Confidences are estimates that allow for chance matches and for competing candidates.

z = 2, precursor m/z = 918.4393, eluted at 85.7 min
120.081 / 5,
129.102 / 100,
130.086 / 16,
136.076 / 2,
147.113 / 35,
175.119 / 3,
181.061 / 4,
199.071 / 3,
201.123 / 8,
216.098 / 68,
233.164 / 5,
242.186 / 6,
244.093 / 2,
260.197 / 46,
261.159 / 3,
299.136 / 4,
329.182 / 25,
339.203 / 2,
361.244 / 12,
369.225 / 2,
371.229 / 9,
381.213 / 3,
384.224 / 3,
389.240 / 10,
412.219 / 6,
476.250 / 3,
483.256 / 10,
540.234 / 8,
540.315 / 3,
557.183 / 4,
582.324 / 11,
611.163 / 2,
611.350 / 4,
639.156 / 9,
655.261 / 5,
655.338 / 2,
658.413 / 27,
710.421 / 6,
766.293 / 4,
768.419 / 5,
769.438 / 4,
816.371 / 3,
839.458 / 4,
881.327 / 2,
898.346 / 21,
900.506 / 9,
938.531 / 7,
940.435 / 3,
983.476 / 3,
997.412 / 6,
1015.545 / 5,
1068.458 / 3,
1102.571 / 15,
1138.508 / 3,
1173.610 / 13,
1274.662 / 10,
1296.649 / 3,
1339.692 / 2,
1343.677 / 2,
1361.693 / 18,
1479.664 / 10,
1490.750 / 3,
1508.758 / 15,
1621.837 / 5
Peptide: DLKPSNLAVNEDC(triox)ELK (prob. 90%)
Modified residues: trioxidation on C13 | Chemical formula: C75H126N20O31S | Precursor error: +1.2 ppm | Protein match: Mitogen-activated protein kinase 14 (MAPK14, Q16539) | Position in protein: 150-165 | Organism: Homo sapiens
Identified fragments:
y(1)-H2O	129.10
y(1)-NH3	130.09
y(1)	147.11
a(2)	201.12
y(2)-H2O	242.19
y(2)	260.20
int(PSN)	299.14
b(3)-H2O	339.20
y(3)-H2O	371.23
y(3)	389.24
int(PSNL)	412.22
int(PSNLA)	483.26
y(4)	540.23
int(PSNLAV)	582.32
y(5)	655.26
b(6)	655.34
y(6)-H2O	766.29
b(7)	768.42
b(8)	839.46
y(7)-NH3	881.33
y(7)	898.35
b(9)	938.53
y(8)	997.41
y(9)	1068.46
b(12)	1296.65
y(13)	1479.66

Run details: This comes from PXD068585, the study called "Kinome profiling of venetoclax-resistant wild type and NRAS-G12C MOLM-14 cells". Species of origin: Homo sapiens. The study asks how acute myeloid leukemia cells become resistant to venetoclax and gilteritinib, with RAS pathway stimulation as the suspected cause. Kinome profiling by multiplexed kinase inhibitor bead enrichment compared MOLM-14 cells with wild type or G12C-mutant NRAS, either treatment-naive or venetoclax resistant. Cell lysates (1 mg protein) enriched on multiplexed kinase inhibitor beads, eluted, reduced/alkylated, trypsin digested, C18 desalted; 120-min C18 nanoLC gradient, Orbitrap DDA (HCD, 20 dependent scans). Sample conditions: strain: MOLM-14; material: cells; genotype: NRAS G12C; extract: multiplexed kinase inhibitor bead enrichment. Peptides were generated by digestion with trypsin. Fragmentation: HCD; instrument: Q Exactive HF.